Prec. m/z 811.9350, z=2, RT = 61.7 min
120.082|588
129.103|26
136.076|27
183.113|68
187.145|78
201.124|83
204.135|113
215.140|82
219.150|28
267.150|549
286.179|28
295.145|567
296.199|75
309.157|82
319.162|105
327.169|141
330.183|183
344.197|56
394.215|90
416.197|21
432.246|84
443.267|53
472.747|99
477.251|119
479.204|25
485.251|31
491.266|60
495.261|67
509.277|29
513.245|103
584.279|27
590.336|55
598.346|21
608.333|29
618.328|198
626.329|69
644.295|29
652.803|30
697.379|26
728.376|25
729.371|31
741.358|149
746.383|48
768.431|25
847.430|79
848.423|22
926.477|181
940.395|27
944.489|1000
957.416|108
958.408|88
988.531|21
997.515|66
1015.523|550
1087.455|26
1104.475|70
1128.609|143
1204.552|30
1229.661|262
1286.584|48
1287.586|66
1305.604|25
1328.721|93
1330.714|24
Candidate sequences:
* FFVTLAPTQWLDGK | almost certain
Formula: C79H115N17O20
Share of listed intensity explained: 82%
Bonds covered: 11 of 13
Observed mass: 1621.855 Da
Interpreted peaks: {"204.135": "y2", "319.162": "y3", "432.246": "y4", "618.328": "y5", "746.383": "y6", "847.430": "y7", "944.489": "y8", "472.747": "y8^2+", "1015.523": "y9", "1128.609": "y10", "1229.661": "y11", "1328.721": "y12", "295.145": "b2", "394.215": "b3", "495.261": "b4", "129.103": "y1-H2O", "728.376": "y6-H2O", "926.477": "y8-H2O", "997.515": "y9-H2O", "477.251": "b4-H2O", "590.336": "b5-H2O", "267.150": "a2", "183.113": "internal VT-H2O", "187.145": "internal TL-CO", "201.124": "internal VT", "215.140": "internal TL", "286.179": "internal TLA", "309.157": "internal PTQ-H2O", "327.169": "internal PTQ", "416.197": "internal TQW", "513.245": "internal PTQW", "626.329": "internal PTQWL", "741.358": "internal PTQWLD", "120.082": "imm(F)"}

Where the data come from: Sample origin: Homo sapiens. Fragmentation was done with HCD.